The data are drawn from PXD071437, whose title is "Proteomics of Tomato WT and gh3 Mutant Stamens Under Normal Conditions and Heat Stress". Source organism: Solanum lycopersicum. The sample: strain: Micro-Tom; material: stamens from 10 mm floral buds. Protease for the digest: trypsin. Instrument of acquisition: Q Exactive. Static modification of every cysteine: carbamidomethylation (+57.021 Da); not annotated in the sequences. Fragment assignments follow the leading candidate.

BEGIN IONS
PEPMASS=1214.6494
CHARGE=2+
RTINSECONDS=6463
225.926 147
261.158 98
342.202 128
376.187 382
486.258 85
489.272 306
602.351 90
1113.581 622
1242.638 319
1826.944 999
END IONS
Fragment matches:
b2	261.158
internal LDL	342.202
b3	376.187
internal PSTSL	486.258
b4	489.272
b5	602.351
y10	1113.581
y11	1242.638
y17	1826.944
Likeliest peptide: FLDLLPSTSLVEPAAWNAQLSR
How sure: high
Bonds covered: 6 of 21
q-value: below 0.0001
Protein's organism: Solanum lycopersicum
Neutral mass: 2427.284 Da